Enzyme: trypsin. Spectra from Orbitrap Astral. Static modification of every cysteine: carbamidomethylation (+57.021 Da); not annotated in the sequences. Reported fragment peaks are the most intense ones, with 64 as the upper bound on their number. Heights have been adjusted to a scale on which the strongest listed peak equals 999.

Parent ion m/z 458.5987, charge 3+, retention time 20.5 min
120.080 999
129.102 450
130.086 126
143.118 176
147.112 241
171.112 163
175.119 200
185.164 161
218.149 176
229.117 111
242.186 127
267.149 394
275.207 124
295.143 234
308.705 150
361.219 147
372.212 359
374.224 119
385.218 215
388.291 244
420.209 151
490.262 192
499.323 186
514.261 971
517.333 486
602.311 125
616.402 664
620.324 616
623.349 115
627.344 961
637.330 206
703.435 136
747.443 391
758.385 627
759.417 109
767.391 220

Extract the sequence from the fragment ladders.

The precursor at m/z 458.5987, charge 3+, has a neutral mass of 1372.774 Da.

Beginning at water plus a proton (19.018), read the y ions from the C-terminus:
y1 147.112: +128.094 = K
y2 275.207: +128.095 = K
y3 388.291: +113.084 = L/I
y4 517.333: +129.042 = E
y5 616.402: +99.069 = V
y6 747.443: +131.041 = M
What is left from the last y ion to MH+: 626.34 = a gap that this step does not resolve

b series, N-terminal end first, starting from the mass of a proton (1.007):
b? 385.218: +384.211 = a gap that this step does not resolve
b? 514.261: +129.043 = E
b? 627.344: +113.083 = L/I
b? 758.385: +131.041 = M

Reading, N- to C-terminus: [gap 384.211]ELMVELKK (unresolved stretches are given as masses). L stands for leucine or isoleucine, which have the same mass.

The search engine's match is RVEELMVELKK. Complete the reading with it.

- RVE: calculated 384.212, observed 384.211
Peptide mass: 1372.775 Da (calculated).

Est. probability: 0.99
Labelled peaks: b2-NH3++ at 120.080; y1-H2O+ at 129.102; y1-NH3+ at 130.086; y1+ at 147.112; int VE at 229.117; int LK at 242.186; y2+ at 275.207; y5++ at 308.705; y6++ at 374.224; b3+ at 385.218; y3+ at 388.291; y4-H2O+ at 499.323; b4+ at 514.261; y4+ at 517.333; y5+ at 616.402; b5+ at 627.344; y6+ at 747.443; b6+ at 758.385